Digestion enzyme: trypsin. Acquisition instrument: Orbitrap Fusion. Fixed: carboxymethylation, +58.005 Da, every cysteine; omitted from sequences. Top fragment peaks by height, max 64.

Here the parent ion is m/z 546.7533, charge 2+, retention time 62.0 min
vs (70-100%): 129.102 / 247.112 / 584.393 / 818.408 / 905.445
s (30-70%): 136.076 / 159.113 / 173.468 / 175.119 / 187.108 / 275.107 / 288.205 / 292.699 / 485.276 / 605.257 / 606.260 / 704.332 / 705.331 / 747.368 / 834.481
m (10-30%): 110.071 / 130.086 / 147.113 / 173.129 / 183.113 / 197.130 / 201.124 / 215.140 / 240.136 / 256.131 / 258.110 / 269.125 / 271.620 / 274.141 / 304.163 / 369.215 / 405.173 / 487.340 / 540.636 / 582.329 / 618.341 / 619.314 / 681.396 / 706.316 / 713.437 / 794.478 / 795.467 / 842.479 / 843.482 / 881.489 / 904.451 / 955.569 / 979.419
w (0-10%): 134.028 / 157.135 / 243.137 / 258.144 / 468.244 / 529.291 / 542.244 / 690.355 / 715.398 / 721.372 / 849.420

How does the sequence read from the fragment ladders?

The neutral mass is 1091.492 Da for the 2+ precursor at m/z 546.7533.

y-ion ladder, read starting at the C-terminus, from H2O plus a proton (19.018):
y1 175.119: +156.101 = R
y2 288.205: +113.086 = L/I
y 619.314: +331.109 = a gap, not read here
y 690.355: +71.041 = A
y 747.368: +57.013 = G
y 818.408: +71.040 = A
y 979.419: +161.011 = C(+58.01)
From the last y ion to the whole peptide (MH+): 113.08 = L/I

These singly charged ions give only part of the sequence: LCAGA<gap 331.109>LR. Read L as L or I.

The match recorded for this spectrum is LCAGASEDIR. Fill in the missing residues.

- SED: calculated 331.102, observed 331.109
The whole peptide comes to 1091.492 Da, against 1091.492 measured.

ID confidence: 99%
Explained peaks:
- y(1), 175.119
- a(2), 247.112
- b(2), 275.107
- y(2), 288.205
- y(5), 619.314
- y(6), 690.355
- y(7), 747.368
- y(8), 818.408
- y(9), 979.419